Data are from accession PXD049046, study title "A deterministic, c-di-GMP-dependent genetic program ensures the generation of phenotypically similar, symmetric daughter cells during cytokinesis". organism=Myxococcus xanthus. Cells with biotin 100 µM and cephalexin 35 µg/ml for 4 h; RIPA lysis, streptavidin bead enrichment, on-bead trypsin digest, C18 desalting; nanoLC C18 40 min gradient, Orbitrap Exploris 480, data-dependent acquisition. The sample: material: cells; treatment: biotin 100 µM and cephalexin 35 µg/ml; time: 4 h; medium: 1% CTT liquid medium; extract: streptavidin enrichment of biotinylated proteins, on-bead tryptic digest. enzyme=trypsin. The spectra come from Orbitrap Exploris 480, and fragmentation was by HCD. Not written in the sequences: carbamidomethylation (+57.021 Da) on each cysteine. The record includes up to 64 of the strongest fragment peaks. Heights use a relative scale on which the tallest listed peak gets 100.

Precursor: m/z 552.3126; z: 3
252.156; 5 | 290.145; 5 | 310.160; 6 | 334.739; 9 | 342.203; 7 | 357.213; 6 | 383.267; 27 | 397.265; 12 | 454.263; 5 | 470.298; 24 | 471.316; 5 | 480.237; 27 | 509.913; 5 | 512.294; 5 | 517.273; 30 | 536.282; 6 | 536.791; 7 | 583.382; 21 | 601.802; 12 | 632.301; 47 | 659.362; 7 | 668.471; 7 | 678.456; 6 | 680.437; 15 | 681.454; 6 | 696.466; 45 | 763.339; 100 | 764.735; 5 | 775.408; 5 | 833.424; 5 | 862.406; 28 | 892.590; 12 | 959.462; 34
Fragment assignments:
- y2, 290.145
- y4, 517.273
- y5, 632.301
- y6, 763.339
- y7, 862.406
- y8, 959.462
- y8++, 480.237
- b4, 470.298
- b5, 583.382
- b6, 696.466
- b7++, 397.265
- b8, 892.590
- b6-H2O, 678.456
- a6, 668.471
- int. DLL, 342.203
- int. LKD, 357.213
Possible peptides:
* LLKDLLPVMDNLDR	secure
Molecular formula: C73H127N19O22S
Calculated mass: 1653.9124 Da
Mass error: +2.2 ppm
Backbone bonds with an ion: 8 of 13
Protein match: Protein GrpE (grpE, P95333)
Residues: 112-125
Stretches of unproven order: L1-D4, N11-L12, D13-R14